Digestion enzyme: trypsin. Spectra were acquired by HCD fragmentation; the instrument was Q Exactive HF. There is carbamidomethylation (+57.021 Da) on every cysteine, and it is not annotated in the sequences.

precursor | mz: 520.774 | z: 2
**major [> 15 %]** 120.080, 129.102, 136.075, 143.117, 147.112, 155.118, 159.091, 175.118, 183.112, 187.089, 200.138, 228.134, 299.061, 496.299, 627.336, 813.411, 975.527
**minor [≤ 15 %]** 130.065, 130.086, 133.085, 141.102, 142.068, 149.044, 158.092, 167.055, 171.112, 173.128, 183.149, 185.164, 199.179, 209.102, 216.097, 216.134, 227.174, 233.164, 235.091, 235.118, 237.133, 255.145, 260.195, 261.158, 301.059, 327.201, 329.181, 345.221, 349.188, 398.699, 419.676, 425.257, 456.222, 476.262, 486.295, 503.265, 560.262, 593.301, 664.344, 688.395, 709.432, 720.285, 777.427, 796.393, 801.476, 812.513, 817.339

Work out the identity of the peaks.
y1 = 175.118, y3 = 425.257, y4 = 496.299, y5 = 627.336, y6 = 813.411, b2 = 228.134, y1-NH3 = 158.092, y6-NH3 = 796.393, y6-NH3(2+) = 398.699, a2 = 200.138, immonium W = 159.091

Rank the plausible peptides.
{"NIWMAHIR": "confident, 99%"}